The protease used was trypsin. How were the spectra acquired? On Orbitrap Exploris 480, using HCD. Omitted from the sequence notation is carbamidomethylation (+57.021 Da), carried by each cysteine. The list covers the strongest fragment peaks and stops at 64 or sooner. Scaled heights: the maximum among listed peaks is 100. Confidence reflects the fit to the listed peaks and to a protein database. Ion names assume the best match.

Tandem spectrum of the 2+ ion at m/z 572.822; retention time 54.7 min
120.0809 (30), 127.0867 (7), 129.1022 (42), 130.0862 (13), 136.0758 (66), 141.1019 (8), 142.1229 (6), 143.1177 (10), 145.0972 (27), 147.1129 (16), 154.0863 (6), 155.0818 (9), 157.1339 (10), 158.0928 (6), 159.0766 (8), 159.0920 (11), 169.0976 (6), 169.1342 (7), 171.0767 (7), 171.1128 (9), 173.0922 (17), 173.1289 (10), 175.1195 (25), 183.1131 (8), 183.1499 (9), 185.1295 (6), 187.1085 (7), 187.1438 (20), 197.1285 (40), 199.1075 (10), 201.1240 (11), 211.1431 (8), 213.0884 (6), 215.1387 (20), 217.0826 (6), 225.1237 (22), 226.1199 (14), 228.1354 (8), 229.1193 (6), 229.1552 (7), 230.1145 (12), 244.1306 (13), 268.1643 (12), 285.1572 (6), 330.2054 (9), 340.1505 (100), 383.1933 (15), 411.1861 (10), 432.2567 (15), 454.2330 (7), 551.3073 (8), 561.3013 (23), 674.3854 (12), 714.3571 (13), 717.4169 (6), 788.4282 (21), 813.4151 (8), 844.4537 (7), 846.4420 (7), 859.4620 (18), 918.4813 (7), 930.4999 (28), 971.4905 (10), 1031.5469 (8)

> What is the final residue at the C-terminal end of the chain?
Arginine (R).

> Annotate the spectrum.
158.0928: y1-17, 175.1195: y1, 187.1438: a2, 197.1285: b2-18, 215.1387: b2, 226.1199: int(TAA-18), 244.1306: int(TAA), 268.1643: b3-18, 432.2567: y4, 454.2330: b5-17, 561.3013: y5, 674.3854: y6, 788.4282: y7, 859.4620: y8, 930.4999: y9, 1031.5469: y10

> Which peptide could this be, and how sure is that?
1. LTAANIEGLSR: 99%

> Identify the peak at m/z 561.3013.
It is y5 at m/z 561.3013: the last 5 residues (EGLSR), charge 1+.

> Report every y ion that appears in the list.
y1, y4, y5, y6, y7, y8, y9 and y10.

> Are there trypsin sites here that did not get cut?
Zero.